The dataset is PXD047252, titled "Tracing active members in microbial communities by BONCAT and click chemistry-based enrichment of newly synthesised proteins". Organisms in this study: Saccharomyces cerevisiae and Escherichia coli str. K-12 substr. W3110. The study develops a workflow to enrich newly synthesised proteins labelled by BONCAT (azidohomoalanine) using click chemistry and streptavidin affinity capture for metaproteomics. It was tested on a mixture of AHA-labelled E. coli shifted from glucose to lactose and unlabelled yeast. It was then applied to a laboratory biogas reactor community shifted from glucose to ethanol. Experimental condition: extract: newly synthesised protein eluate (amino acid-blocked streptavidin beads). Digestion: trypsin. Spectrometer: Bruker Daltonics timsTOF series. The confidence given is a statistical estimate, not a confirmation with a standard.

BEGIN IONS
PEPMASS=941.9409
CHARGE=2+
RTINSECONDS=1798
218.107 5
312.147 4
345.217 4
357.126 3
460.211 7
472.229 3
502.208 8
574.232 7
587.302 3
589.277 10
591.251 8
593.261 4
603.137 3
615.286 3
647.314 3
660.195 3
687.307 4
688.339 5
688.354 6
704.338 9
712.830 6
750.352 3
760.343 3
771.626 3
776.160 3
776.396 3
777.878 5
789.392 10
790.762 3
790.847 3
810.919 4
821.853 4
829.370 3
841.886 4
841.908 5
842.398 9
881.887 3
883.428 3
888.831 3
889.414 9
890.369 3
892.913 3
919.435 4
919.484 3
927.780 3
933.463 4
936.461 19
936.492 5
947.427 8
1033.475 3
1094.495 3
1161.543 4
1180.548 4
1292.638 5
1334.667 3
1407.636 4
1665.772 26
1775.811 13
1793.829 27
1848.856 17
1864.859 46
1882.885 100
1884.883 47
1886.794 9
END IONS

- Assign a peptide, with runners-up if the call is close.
  VTEKETTFNELMNQQA
Estimated confidence: 0.99

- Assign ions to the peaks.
  y4 460.211
y5 591.251
y6 704.338
y8 947.427
y9 1094.495
y14++ 841.886
b5 587.302
b6 688.354
b7 789.392
b8 936.461
b11 1292.638
b14 1665.772
b15 1793.829
y5-NH3 574.232
y6-NH3 687.307
y12-H2O 1407.636
b8-NH3 919.435
b9-NH3 1033.475
b10-H2O 1161.543
b15-H2O 1775.811
p 1882.885
internal MNQQ 502.208

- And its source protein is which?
  Trigger factor (tig, P0A851, Escherichia coli), residues 417 to 432.

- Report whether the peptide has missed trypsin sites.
  1 left uncut: after K4.

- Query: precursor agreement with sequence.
  The computed m/z is 941.9462; the error is therefore -5.6 ppm.

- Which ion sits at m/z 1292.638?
  m/z 1292.638 is assigned as b11, that is, the first 11 residues (VTEKETTFNEL), charge 1+.